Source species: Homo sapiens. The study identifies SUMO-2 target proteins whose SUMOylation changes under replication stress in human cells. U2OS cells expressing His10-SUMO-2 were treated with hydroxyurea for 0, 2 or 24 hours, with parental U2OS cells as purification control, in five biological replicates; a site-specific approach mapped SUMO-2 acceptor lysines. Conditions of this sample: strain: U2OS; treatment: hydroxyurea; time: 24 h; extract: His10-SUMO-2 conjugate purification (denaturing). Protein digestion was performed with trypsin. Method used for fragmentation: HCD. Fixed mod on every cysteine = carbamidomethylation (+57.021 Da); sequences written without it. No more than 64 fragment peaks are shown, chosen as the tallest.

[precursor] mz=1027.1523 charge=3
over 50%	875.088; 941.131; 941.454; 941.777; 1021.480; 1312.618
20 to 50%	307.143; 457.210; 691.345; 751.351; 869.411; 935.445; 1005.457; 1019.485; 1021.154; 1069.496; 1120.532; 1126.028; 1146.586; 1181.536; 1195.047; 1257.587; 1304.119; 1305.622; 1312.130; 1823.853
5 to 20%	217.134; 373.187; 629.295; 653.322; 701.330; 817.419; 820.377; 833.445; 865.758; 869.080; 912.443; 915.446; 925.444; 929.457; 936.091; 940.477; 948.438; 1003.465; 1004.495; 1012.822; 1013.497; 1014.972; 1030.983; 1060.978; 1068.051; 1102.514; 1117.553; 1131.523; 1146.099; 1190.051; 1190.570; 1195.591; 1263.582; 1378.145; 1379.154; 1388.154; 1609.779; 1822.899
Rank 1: (-17.03)-QFPTPFQLQCHIENVHTAQEPSTVCK
Estimated probability: 99%
PTMs: cyclisation to pyroglutamate on the N-terminus | Precursor error: +0.7 ppm | Backbone bonds with an ion: 14 of 25 | Protein: Zinc finger protein 280B (ZNF280B, Q86YH2) | Location: 351-376 | Order taken from the database: Q1-T4, H11-V15, P21-V24, C25-K26
Explained peaks:
1021.480 prec-17^3+
691.345 y6
1312.130 y22^2+
1126.028 y19^2+
1120.532 y10
307.143 y2
1005.457 y17^2+
1021.154 prec-18^3+
1195.047 b20^2+
1019.485 y9
1069.496 y18^2+
1257.587 y11
1181.536 y20-17^2+
457.210 b4
1190.051 y20^2+
820.377 y7
1030.983 b17^2+
629.295 y11^2+
1060.978 y18-17^2+
1263.582 y21^2+
948.438 y8
373.187 int. PFQ
1102.514 y10-18
1378.145 b24-18^2+
701.330 b6
925.444 y16^2+